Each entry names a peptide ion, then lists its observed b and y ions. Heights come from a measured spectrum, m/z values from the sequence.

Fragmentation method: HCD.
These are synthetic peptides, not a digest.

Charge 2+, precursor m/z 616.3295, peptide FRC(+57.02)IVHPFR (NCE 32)
mass=175.119;height=100 y1
mass=419.240;height=41 y3
mass=556.299;height=26 y4
mass=655.367;height=15 y5
mass=676.360;height=19 b5
mass=768.452;height=15 y6
mass=813.419;height=95 b6
mass=928.482;height=53 y7
mass=1057.540;height=27 b8

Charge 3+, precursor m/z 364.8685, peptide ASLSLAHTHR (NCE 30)
mass=159.076;height=42 b2
mass=175.119;height=77 y1
mass=275.646;height=38 y4++
mass=311.164;height=33 y5++
mass=312.178;height=30 y2
mass=359.193;height=13 b4
mass=367.706;height=21 y6++
mass=411.222;height=100 y7++
mass=413.226;height=61 y3
mass=467.764;height=27 y8++
mass=511.281;height=32 y9++
mass=550.284;height=64 y4
mass=621.322;height=83 y5
mass=734.406;height=17 y6
mass=821.438;height=48 y7

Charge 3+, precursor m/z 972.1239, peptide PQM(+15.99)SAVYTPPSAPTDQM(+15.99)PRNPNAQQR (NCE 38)
mass=175.119;height=28 y1
mass=226.119;height=100 b2
mass=303.178;height=5 y2
mass=373.154;height=53 b3
mass=414.210;height=3 y7++
mass=431.236;height=3 y3
mass=460.186;height=20 b4
mass=502.273;height=5 y4
mass=531.223;height=34 b5
mass=540.786;height=10 y9++
mass=616.316;height=3 y5
mass=630.292;height=15 b6
mass=678.333;height=28 y11++
mass=713.369;height=30 y6
mass=793.355;height=4 b7
mass=827.412;height=14 y7
mass=913.932;height=3 y16++
mass=962.458;height=9 y17++
mass=1010.984;height=23 y18++
mass=1061.508;height=6 y19++
mass=1080.566;height=8 y9
mass=1143.040;height=6 y20++
mass=1227.601;height=3 y10

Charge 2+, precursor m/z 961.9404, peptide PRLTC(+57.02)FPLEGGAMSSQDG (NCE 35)
mass=191.066;height=9 y2
mass=254.161;height=34 b2
mass=319.125;height=20 y3
mass=406.157;height=7 y4
mass=468.293;height=14 b4
mass=493.189;height=7 y5
mass=557.789;height=12 b9++
mass=586.300;height=15 b10++
mass=614.811;height=13 b11++
mass=628.324;height=35 b5
mass=650.329;height=15 b12++
mass=759.366;height=9 b14++
mass=775.392;height=100 b6
mass=872.445;height=9 b7
mass=985.529;height=36 b8
mass=1114.571;height=59 b9
mass=1171.593;height=15 b10
mass=1228.614;height=34 b11
mass=1299.651;height=51 b12
mass=1430.692;height=11 b13

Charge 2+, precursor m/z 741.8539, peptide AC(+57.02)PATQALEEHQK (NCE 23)
mass=147.113;height=1 y1
mass=232.075;height=16 b2
mass=275.171;height=2 y2
mass=329.128;height=1 b3
mass=400.165;height=2 b4
mass=412.230;height=2 y3
mass=501.213;height=2 b5
mass=541.273;height=3 y4
mass=542.275;height=1 y9++
mass=626.320;height=100 y11++
mass=629.271;height=1 b6
mass=668.801;height=1 b12++
mass=670.315;height=3 y5
mass=700.308;height=1 b7
mass=706.335;height=5 y12++
mass=783.400;height=4 y6
mass=813.392;height=1 b8
mass=854.437;height=5 y7
mass=942.435;height=1 b9
mass=982.495;height=4 y8
mass=1071.478;height=1 b10
mass=1083.543;height=6 y9
mass=1154.580;height=2 y10
mass=1208.536;height=2 b11
mass=1251.633;height=30 y11
mass=1336.595;height=1 b12

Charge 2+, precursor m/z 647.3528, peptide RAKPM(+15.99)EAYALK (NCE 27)
mass=147.113;height=86 y1
mass=260.197;height=63 y2
mass=331.234;height=39 y3
mass=365.189;height=12 b6++
mass=494.297;height=16 y4
mass=517.758;height=100 b9++
mass=565.334;height=17 y5
mass=574.300;height=96 b10++
mass=600.329;height=14 b5
mass=729.371;height=16 b6
mass=800.408;height=19 b7
mass=938.465;height=17 y8
mass=963.472;height=22 b8
mass=1034.509;height=64 b9
mass=1147.593;height=67 b10

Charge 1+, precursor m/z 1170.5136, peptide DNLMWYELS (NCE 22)
mass=219.134;height=2 y2
mass=230.077;height=3 b2
mass=343.161;height=32 b3
mass=348.177;height=3 y3
mass=474.202;height=60 b4
mass=511.240;height=7 y4
mass=660.281;height=88 b5
mass=697.319;height=38 y5
mass=823.344;height=64 b6
mass=828.360;height=7 y6
mass=952.387;height=91 b7
mass=1065.471;height=100 b8

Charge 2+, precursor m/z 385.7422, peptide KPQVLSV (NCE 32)
mass=118.086;height=91 y1
mass=205.118;height=100 y2
mass=226.155;height=29 b2
mass=327.203;height=3 b6++
mass=354.214;height=28 b3
mass=453.282;height=88 b4
mass=566.366;height=64 b5
mass=653.398;height=41 b6

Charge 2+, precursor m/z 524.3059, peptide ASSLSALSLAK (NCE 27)
mass=147.113;height=4 y1
mass=159.076;height=19 b2
mass=218.150;height=5 y2
mass=246.108;height=9 b3
mass=331.234;height=3 y3
mass=345.213;height=1 y7++
mass=359.193;height=4 b4
mass=401.755;height=4 y8++
mass=418.266;height=11 y4
mass=445.271;height=4 y9++
mass=446.225;height=2 b5
mass=488.787;height=3 y10++
mass=517.262;height=1 b6
mass=531.350;height=16 y5
mass=602.387;height=26 y6
mass=630.346;height=1 b7
mass=689.419;height=100 y7
mass=802.503;height=23 y8
mass=830.462;height=1 b9
mass=889.535;height=45 y9
mass=976.567;height=6 y10

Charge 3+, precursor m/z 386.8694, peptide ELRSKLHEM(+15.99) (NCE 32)
mass=166.053;height=83 y1
mass=295.096;height=16 y2
mass=399.235;height=14 b3
mass=432.155;height=30 y3
mass=432.756;height=100 b7++
mass=458.737;height=13 y7++
mass=486.267;height=13 b4
mass=497.277;height=44 b8++
mass=515.279;height=22 y8++
mass=545.239;height=23 y4

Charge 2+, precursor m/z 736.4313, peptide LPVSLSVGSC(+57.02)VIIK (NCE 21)
mass=147.113;height=20 y1
mass=211.144;height=25 b2
mass=260.197;height=22 y2
mass=310.213;height=31 b3
mass=373.281;height=12 y3
mass=397.245;height=29 b4
mass=472.349;height=4 y4
mass=510.329;height=34 b5
mass=597.361;height=19 b6
mass=631.363;height=8 y12++
mass=632.380;height=7 y5
mass=679.889;height=89 y13++
mass=696.429;height=27 b7
mass=719.412;height=21 y6
mass=753.451;height=11 b8
mass=776.433;height=100 y7
mass=875.502;height=37 y8
mass=962.534;height=93 y9
mass=1075.618;height=22 y10
mass=1099.582;height=12 b11
mass=1162.650;height=52 y11
mass=1212.666;height=18 b12
mass=1261.718;height=21 y12
mass=1325.750;height=13 b13